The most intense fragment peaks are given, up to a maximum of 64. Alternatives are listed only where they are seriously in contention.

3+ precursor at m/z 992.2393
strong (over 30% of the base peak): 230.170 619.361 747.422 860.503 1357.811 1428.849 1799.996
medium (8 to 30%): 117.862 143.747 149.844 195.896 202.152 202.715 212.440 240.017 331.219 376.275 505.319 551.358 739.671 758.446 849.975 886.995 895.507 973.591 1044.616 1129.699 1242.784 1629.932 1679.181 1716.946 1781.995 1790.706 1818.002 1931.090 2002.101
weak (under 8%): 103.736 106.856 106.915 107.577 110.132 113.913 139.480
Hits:
1. [+229.1629]-TAIK[+229.1629]EQLDASNSTIAILQNEK[+229.1629] - very high
Mods: a TMT 6/10/11-plex tag on the N-terminus, a TMT 6/10/11-plex tag on K4 and a TMT 6/10/11-plex tag on K21; Formula: C121[13C]12H227N30[15N]3O42; Theoretical neutral mass: 2973.6955 Da; Precursor error: +0.2 ppm; Cleavages seen: 16 of 20; Source protein: General vesicular transport factor p115 (USO1, A0A8C0RKH7); Measured neutral mass: 2973.696 Da; Order not shown by the fragments: A2-Q6
Annotation:
m/z 230.170: intact tag
m/z 331.219: b(1)
m/z 376.275: y(1)
m/z 505.319: y(2)
m/z 619.361: y(3)
m/z 747.422: y(4)
m/z 758.446: b(10)^2
m/z 849.975: b(12)-18^2
m/z 860.503: y(5)
m/z 973.591: y(6)
m/z 1044.616: y(7)
m/z 1129.699: b(6)
m/z 1242.784: b(7)
m/z 1357.811: b(8)
m/z 1428.849: b(9)
m/z 1629.932: b(11)
m/z 1716.946: b(12)
m/z 1799.996: b(13)-18
m/z 1818.002: b(13)
m/z 1931.090: b(14)

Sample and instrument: Derived from Canis lupus familiaris. Recorded for this sample: strain: MDCK-II. Protease used: trypsin. The mass spectrometer was Orbitrap Fusion Lumos.